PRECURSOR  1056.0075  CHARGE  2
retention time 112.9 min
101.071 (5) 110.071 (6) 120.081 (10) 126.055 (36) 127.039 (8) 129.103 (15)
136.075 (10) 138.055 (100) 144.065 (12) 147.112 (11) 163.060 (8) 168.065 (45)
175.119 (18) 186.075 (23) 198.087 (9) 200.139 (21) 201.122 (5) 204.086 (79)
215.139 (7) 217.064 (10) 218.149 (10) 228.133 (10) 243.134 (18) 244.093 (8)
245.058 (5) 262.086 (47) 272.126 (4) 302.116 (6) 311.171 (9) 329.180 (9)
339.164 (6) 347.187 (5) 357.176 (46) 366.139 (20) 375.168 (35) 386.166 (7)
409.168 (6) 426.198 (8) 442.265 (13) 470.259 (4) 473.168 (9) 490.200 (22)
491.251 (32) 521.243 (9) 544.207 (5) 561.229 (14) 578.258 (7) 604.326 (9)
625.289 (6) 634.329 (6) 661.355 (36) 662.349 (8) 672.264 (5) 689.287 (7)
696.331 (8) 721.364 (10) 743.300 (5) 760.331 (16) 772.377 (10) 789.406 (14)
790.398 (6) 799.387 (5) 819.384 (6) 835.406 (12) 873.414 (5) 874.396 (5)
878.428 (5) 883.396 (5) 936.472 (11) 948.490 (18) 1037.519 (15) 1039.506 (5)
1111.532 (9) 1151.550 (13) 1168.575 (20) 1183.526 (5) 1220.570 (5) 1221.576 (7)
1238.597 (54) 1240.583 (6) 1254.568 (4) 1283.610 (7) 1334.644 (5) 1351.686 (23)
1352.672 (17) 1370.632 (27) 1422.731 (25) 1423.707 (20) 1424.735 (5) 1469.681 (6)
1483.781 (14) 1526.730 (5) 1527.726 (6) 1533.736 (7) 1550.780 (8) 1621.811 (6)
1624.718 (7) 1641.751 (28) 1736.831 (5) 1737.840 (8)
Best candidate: M[Oxidation]NLDAQAISNTFQGLGSEAK [0.99]
Molecular formula: C88H143N25O33S | Calculated mass: 2110.0001 Da | Intensity explained: 44% | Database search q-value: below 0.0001 | Protein: Exocyst complex component 3-like protein 4 (Exoc3l4, Q6DIA2) | Residues: 606-625 | Neutral mass: 2110.000 Da | Residues the ladder does not order: M1-N2, G16-S17
Explained peaks:
147.112: y1
218.149: y2
347.187: y3
491.251: y5
604.326: y6
661.355: y7
789.406: y8
936.472: y9
1037.519: y10
1151.550: y11
1238.597: y12
1351.686: y13
1422.731: y14
1550.780: y15
1621.811: y16
1736.831: y17
262.086: b2
375.168: b3
490.200: b4
561.229: b5
689.287: b6
760.331: b7
873.414: b8
129.103: y1-H2O
200.139: y2-H2O
201.122: y2-NH3
329.180: y3-H2O
772.377: y8-NH3
1220.570: y12-H2O
1221.576: y12-NH3
1334.644: y13-NH3
1533.736: y15-NH3
198.087: b2-CH4SO
245.058: b2-NH3
311.171: b3-CH4SO
426.198: b4-CH4SO
473.168: b4-NH3
544.207: b5-NH3
625.289: b6-CH4SO
672.264: b6-NH3
696.331: b7-CH4SO
743.300: b7-NH3
1111.532: b11-CH4SO
228.133: int. GLG
386.166: int. DAQA
101.071: imm. Q
120.081: imm. F
1737.840: y17 isotope

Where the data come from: Sample organism: Mus musculus. Experimental condition: genotype: wild type; material: intestine; extract: integral membrane fraction (carbonate-extracted); time: adult. The proteins were cleaved with trypsin.